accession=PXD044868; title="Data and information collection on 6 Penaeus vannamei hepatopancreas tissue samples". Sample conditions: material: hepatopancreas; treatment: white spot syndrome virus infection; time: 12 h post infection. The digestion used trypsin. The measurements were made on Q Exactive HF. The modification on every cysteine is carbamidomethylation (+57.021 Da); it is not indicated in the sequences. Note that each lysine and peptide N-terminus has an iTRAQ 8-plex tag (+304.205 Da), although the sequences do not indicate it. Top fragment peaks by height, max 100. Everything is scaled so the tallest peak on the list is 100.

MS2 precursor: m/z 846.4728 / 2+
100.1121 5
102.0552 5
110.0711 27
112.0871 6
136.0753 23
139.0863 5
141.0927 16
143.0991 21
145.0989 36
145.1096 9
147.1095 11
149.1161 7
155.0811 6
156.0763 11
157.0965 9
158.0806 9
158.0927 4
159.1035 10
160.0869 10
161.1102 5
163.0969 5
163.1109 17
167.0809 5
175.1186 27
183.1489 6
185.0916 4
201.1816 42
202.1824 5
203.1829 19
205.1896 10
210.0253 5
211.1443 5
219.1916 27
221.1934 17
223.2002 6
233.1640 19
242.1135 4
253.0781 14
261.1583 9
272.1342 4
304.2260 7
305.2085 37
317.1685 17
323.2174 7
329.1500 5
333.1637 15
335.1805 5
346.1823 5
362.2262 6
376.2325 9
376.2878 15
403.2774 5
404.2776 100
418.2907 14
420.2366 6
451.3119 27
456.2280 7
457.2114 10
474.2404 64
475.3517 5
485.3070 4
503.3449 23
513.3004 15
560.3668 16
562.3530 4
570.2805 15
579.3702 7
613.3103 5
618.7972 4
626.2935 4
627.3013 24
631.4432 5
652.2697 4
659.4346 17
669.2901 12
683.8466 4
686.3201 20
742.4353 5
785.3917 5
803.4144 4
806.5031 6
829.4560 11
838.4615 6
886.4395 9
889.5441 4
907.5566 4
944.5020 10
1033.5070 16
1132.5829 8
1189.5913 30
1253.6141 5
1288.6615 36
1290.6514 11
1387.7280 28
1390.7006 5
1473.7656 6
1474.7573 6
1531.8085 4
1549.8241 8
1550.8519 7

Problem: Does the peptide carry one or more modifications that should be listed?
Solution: Modifications to report: none.

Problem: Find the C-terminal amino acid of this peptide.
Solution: R (arginine).

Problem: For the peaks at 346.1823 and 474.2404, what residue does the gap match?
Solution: Gap of 128.0581 observed, consistent with residue mass 128.0586 for glutamine (Q).

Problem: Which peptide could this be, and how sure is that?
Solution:
1. VVGVFTVPDQGNR: near certain

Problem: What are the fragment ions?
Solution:
  112.0871 immonium R-NH3
  158.0927 y1-NH3
  175.1186 y1
  272.1342 y2-NH3
  346.1823 y3
  376.2878 a1
  404.2776 b1
  456.2280 y4-H2O
  457.2114 y4-NH3
  474.2404 y4
  475.3517 a2
  503.3449 b2
  560.3668 b3
  631.4432 a4
  659.4346 b4
  669.2901 y6-NH3
  686.3201 y6
  785.3917 y7
  806.5031 b5
  886.4395 y8
  889.5441 b6-H2O
  907.5566 b6
  1033.5070 y9
  1132.5829 y10
  1189.5913 y11
  1288.6615 y12

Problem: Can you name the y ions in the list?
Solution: y1, y3, y4, y6, y7, y8, y9, y10, y11 and y12.

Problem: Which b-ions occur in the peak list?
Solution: b1, b2, b3, b4, b5 and b6.

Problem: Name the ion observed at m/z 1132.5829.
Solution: The signal at m/z 1132.5829 corresponds to y10, namely the last 10 residues (VFTVPDQGNR), charge 1+.

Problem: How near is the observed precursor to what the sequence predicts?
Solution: The calculated m/z equals 846.4727; accordingly, the error equals +0.1 ppm.